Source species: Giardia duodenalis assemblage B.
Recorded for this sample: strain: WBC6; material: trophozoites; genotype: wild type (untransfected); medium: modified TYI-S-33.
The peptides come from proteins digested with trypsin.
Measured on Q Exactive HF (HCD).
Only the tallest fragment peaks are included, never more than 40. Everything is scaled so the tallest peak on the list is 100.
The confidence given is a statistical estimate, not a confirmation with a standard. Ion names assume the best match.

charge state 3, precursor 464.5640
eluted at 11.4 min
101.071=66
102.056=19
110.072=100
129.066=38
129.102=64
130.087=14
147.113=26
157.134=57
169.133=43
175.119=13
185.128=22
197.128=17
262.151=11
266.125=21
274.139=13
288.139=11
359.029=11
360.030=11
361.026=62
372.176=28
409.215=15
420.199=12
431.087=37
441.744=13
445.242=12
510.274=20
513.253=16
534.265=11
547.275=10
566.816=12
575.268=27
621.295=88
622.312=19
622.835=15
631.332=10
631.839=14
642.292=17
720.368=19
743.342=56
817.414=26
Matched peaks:
* 175.12 = y1 +R
* 534.27 = y6
* 621.30 = y7 +S
* 720.37 = y8 +V
* 817.41 = y9 +P
* 409.22 = y9++
* 266.13 = b2 +HQ
* 575.27 = b5 +ATH
* 288.14 = b5++
* 420.20 = b4-H2O
* 547.28 = a5
* 101.07 = immonium Q
* 110.07 = immonium H
Best candidate: HQATHPVSGSTGGR
Conf.: fairly confident
Chemical formula: C56H90N22O20; Theoretical neutral mass: 1390.6702 Da; Error: -0.0 ppm; Cleavages seen: 6 of 13; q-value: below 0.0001; Observed mass: 1390.670 Da